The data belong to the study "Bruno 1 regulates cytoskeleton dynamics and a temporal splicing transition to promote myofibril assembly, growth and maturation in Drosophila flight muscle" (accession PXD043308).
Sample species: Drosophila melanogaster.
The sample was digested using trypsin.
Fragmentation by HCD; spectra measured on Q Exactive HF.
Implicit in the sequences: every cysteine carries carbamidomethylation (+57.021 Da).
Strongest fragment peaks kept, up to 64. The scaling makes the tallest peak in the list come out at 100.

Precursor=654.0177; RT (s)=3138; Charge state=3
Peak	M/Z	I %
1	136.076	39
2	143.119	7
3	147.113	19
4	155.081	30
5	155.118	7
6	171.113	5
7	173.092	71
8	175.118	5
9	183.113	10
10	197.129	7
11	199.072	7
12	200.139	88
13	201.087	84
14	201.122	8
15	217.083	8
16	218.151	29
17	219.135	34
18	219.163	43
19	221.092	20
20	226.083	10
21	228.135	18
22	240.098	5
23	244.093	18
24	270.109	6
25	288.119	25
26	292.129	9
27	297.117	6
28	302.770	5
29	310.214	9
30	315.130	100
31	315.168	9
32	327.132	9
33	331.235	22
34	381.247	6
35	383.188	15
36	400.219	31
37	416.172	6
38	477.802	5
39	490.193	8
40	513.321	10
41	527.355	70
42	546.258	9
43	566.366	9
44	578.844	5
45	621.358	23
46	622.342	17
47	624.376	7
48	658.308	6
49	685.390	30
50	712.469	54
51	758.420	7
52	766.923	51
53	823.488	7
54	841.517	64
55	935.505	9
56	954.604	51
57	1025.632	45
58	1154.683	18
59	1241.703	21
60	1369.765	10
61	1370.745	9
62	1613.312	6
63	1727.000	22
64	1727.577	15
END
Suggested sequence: AENIYGASEALEGKPVLAK
Est. probability: 99%
Formula: C87H142N22O29
Precursor mass error: -0.0 ppm
Bonds covered: 14 of 18
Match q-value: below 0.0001
Organism: Drosophila melanogaster
Precursor neutral mass: 1959.031 Da
Fragment ions: imm. Y 136.076, y1 147.113, a2 173.092, int PV 197.129, int SE-18 199.072, y2-18 200.139, b2 201.087, y2-17 201.122, int SE 217.083, y2 218.151, int YG 221.092, int EN-18 226.083, int NI 228.135, int EN 244.093, int ASE-18 270.109, int ASE 288.119, int YGA 292.129, b3-18 297.117, int PVL 310.214, b3 315.130, int EGK 315.168, y3 331.235, int PVLA 381.247, y9^2 477.802, y10^2 513.321, y5 527.355, y12^2 621.358, y14^2 685.390, y7 712.469, y15-17^2 758.420, y15^2 766.923, y8 841.517, y9 954.604, y10 1025.632, y11 1154.683, y12 1241.703, y14 1369.765